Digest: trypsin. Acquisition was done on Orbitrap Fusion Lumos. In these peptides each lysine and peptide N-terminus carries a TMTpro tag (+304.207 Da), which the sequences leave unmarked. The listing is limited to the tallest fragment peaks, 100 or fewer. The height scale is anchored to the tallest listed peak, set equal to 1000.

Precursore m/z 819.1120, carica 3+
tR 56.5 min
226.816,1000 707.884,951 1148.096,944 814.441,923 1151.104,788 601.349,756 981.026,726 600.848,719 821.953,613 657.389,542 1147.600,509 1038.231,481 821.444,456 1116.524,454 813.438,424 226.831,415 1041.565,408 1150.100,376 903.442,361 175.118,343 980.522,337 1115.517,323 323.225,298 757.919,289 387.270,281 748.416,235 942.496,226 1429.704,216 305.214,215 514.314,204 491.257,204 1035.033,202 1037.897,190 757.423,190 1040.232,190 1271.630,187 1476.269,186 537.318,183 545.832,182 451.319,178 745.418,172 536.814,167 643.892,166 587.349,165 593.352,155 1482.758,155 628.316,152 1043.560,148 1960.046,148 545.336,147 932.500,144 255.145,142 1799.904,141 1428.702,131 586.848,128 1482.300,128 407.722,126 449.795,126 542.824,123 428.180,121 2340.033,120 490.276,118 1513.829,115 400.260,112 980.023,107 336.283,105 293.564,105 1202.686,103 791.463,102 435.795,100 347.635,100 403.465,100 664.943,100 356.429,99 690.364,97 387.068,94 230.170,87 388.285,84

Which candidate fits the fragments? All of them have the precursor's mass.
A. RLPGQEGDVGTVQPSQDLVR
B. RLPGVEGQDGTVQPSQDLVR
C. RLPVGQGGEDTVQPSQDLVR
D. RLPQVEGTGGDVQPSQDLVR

RLPQVEGTGGDVQPSQDLVR, labeled D.

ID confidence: very strong
Ions assigned:
175.118 y1
387.270 y3
814.441 y7
407.722 y7^2+
942.496 y8
1041.565 y9
1428.702 y14
400.260 b4^2+
449.795 b5^2+
514.314 b6^2+
542.824 b7^2+
593.352 b8^2+
707.884 b11^2+
1513.829 b12
757.423 b12^2+
821.444 b13^2+
1035.033 b17^2+
748.416 b12-18^2+
813.438 prec-17^3+
428.180 internal-PSQD
305.214 tag ion
757.919 b12^2+ isotope
821.953 b13^2+ isotope
1429.704 y14 isotope